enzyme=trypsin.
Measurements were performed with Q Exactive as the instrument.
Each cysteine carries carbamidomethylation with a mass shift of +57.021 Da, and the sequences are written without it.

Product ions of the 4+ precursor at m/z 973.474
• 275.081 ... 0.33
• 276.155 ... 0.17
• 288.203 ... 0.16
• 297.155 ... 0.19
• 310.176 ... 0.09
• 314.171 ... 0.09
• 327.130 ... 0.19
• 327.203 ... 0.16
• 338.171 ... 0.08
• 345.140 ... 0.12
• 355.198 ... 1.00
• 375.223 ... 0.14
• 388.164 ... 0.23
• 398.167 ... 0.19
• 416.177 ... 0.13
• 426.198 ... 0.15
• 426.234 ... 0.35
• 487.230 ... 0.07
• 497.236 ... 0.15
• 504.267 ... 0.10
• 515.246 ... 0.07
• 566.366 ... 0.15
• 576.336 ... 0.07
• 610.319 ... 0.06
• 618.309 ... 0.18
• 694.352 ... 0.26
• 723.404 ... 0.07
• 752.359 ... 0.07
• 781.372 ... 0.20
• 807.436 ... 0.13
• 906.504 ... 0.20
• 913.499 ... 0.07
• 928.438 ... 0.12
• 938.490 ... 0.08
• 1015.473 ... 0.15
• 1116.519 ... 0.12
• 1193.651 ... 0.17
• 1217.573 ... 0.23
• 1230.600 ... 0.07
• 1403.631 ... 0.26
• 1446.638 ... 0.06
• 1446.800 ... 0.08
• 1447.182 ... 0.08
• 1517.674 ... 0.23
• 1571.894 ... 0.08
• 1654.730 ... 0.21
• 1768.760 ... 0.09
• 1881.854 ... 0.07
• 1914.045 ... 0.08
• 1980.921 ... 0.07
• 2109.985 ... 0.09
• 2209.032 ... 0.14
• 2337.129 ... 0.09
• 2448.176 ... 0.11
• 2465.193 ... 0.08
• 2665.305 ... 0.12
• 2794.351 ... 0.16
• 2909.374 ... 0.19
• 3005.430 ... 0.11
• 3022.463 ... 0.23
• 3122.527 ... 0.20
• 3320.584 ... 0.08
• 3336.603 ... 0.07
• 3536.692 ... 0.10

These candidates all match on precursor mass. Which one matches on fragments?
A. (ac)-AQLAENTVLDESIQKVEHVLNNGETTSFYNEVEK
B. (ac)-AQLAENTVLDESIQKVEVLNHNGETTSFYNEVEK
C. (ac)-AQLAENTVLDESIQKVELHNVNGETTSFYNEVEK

Answer: B, (ac)-AQLAENTVLDESIQKVEVLNHNGETTSFYNEVEK. A count of matched b and y ions gives 24 for A, 26 for B and 24 for C.

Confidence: very strong
Ion assignments: y2 = 276.155; int. LAE = 314.171; int. ENT-H2O = 327.130; a3 = 327.203; b3-NH3 = 338.171; int. ENT = 345.140; b3 = 355.198; y3 = 375.223; int. AENT = 416.177; b4 = 426.234; y4 = 504.267; y5 = 618.309; b7-H2O = 752.359; y6 = 781.372; y7 = 928.438; y8 = 1015.473; y9 = 1116.519; y10 = 1217.573; y12 = 1403.631; y13 = 1517.674; y14 = 1654.730; y16 = 1881.854; y17 = 1980.921; y18 = 2109.985; y19 = 2209.032; y20 = 2337.129; y21-NH3 = 2448.176; y21 = 2465.193; y23 = 2665.305; y24 = 2794.351; y25 = 2909.374; y26-NH3 = 3005.430; y26 = 3022.463; y29 = 3336.603; y31 = 3536.692